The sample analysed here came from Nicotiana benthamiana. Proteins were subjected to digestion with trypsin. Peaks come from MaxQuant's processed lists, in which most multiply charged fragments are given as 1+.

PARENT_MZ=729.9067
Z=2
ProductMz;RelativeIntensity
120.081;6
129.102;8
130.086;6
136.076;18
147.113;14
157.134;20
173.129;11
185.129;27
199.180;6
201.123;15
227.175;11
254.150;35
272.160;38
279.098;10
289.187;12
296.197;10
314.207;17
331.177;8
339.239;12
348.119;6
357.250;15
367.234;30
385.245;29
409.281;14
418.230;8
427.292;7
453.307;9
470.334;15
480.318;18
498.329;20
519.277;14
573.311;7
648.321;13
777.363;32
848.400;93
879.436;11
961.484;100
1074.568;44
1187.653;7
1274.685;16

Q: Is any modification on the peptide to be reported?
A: Modifications to report: none.

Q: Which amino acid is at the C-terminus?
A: It is lysine (K).

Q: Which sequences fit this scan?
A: LASLLLAEETEAAK
Match probability: 99%

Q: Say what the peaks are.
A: 129.10 y1-H2O, 130.09 y1-NH3, 147.11 y1, 157.13 a2, 185.13 b2, 199.18 int LL-CO, 201.12 y2-NH3, 227.18 int LL, 254.15 b3-H2O, 272.16 b3, 289.19 y3, 296.20 int SLL-H2O, 314.21 int SLL, 357.25 a4, 367.23 b4-H2O, 385.25 b4, 418.23 y4, 427.29 int SLLL, 470.33 a5, 480.32 b5-H2O, 498.33 b5, 519.28 y5, 648.32 y6, 777.36 y7, 848.40 y8, 961.48 y9, 1074.57 y10, 1187.65 y11, 1274.69 y12